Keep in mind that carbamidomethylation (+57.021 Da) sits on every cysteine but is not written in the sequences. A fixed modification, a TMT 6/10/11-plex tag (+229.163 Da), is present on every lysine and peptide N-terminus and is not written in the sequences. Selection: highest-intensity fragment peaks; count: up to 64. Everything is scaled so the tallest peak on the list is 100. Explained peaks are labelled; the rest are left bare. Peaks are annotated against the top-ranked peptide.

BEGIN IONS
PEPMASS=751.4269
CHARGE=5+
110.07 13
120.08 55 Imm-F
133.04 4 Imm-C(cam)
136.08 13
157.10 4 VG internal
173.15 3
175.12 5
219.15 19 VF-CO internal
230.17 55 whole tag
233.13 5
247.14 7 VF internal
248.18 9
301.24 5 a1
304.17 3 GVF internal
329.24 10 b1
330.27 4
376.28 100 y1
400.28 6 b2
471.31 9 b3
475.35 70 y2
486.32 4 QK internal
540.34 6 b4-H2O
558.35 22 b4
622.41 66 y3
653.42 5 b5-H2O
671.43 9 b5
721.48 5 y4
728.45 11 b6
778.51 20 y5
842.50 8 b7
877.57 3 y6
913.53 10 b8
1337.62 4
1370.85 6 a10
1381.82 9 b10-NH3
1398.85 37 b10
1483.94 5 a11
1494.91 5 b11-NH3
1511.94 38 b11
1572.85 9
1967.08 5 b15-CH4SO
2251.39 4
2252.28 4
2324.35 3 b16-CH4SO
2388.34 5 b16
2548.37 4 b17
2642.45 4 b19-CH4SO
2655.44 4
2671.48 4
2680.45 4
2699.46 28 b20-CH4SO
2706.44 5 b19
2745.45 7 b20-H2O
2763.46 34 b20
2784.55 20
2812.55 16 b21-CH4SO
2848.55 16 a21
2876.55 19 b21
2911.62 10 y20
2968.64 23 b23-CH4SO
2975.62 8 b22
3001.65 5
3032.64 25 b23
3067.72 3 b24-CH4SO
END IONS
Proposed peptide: VAASIGNAQKLPM[+15.9949]CDKCGTGIVGVFVK
How sure: 0.99
Alternative assignments: n/a
Mods: oxidation on M13
Explained intensity: 89%
Backbone bonds with an ion: 20 of 26
Order not fixed by the main ion series: Q9-K10, P12-K16, G18-T19

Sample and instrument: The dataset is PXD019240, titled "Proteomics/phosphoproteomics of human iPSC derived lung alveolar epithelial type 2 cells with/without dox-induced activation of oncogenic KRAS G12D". Biological source: Homo sapiens. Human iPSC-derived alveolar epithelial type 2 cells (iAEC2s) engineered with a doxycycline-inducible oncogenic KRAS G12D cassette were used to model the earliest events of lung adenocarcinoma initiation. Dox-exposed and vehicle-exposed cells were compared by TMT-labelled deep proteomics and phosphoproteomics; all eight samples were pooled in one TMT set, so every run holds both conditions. Experimental condition: strain: iPSC line with NKX2-1 GFP and SFTPC tdTomato reporters; material: iPSC-derived alveolar epithelial type 2 cells; genotype: doxycycline-inducible KRAS G12D in AAVS1; extract: whole proteome; tmt mix: doxycycline vs vehicle. The proteins were cleaved with trypsin. Run on Q Exactive HF-X. Fragment peaks have been charge-reduced to 1+ wherever their charge could be determined.